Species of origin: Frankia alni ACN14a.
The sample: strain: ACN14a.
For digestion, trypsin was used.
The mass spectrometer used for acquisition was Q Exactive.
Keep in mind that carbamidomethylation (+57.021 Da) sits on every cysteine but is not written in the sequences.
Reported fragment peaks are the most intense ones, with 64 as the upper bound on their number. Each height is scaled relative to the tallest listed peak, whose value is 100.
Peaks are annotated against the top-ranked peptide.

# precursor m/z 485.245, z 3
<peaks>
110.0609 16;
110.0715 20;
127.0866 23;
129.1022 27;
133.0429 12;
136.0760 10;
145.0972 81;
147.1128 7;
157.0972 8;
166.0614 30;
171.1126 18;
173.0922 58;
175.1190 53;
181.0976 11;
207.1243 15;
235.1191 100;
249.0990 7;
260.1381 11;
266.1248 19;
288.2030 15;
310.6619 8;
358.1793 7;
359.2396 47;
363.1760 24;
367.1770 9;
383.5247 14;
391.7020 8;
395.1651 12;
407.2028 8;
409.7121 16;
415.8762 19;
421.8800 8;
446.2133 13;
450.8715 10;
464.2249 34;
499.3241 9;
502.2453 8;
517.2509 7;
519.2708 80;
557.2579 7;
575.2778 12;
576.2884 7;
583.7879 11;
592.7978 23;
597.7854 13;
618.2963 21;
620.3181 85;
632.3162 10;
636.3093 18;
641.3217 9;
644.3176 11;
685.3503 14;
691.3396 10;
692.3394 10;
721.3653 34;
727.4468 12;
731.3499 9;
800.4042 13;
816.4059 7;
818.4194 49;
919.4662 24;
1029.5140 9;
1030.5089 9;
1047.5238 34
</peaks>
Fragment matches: Imm-H = 110.0715 | Imm-C(cam) = 133.0429 | a2 = 145.0972 | b2 = 173.0922 | y1 = 175.1190 | internal PH-28 = 207.1243 | internal PH = 235.1191 | y4^2+ = 260.1381 | internal HQ = 266.1248 | y2 = 288.2030 | y5^2+ = 310.6619 | b7-18^2+ = 358.1793 | y3 = 359.2396 | internal PHQ = 363.1760 | b4 = 407.2028 | y7^2+ = 409.7121 | internal TPHQ = 464.2249 | y4-17 = 502.2453 | b5-18 = 517.2509 | y4 = 519.2708 | y10-18^2+ = 583.7879 | y10^2+ = 592.7978 | b6-18 = 618.2963 | y5 = 620.3181 | y11-18^2+ = 632.3162 | b6 = 636.3093 | y11^2+ = 641.3217 | y6 = 721.3653 | y7-18 = 800.4042 | b8-18 = 816.4059 | y7 = 818.4194 | y8 = 919.4662 | y9-18 = 1029.5140 | y9-18 isotope = 1030.5089 | y9 = 1047.5238
Matches:
1. ATPHQTPTTCAIR	high
Modified residues: only the fixed ones; Elemental formula: C60H100N20O20S; Backbone bonds with an ion: 11 of 12; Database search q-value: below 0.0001; Source protein: EF-hand domain-containing protein (FRAAL2455, Q0RMZ2); Protein's organism: Frankia alni; Residues whose order the peaks leave open: A1-T2